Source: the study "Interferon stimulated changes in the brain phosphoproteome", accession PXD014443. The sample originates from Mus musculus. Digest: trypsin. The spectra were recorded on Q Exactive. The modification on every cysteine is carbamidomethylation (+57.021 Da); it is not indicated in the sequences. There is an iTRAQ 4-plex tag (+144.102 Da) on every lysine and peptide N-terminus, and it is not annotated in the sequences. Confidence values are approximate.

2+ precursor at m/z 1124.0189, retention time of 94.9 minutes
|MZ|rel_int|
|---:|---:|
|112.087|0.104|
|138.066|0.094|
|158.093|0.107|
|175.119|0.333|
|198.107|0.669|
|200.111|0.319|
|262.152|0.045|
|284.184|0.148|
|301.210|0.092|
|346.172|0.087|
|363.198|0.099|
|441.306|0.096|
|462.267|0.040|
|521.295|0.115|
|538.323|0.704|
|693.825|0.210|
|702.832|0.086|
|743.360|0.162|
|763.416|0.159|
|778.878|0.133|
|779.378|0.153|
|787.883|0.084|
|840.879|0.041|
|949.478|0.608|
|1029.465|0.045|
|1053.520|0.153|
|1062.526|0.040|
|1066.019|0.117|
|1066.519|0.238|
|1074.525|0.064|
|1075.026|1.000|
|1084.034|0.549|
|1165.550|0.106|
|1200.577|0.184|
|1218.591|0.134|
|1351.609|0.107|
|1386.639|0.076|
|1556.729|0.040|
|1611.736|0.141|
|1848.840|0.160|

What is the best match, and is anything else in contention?
RPAS[+79.9663]PYGETDGEVAMVTSR
Match confidence: 99%

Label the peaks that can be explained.
  112.09 immonium R-NH3
  158.09 y1-NH3
  175.12 y1
  262.15 y2
  301.21 b1
  346.17 y3-NH3
  363.20 y3
  441.31 a3
  462.27 y4
  538.32 b4-H3PO4
  693.83 b12-H3PO4++
  743.36 b13-H3PO4++
  763.42 y7
  778.88 b14-H3PO4++
  779.38 b14-H3PO4++ isotope
  840.88 y16-H3PO4++
  949.48 y9
  1075.03 parent-H3PO4++
  1165.55 y11
  1200.58 b10-H3PO4
  1351.61 y13
  1386.64 b12-H3PO4
  1611.74 y15
  1848.84 y18-H3PO4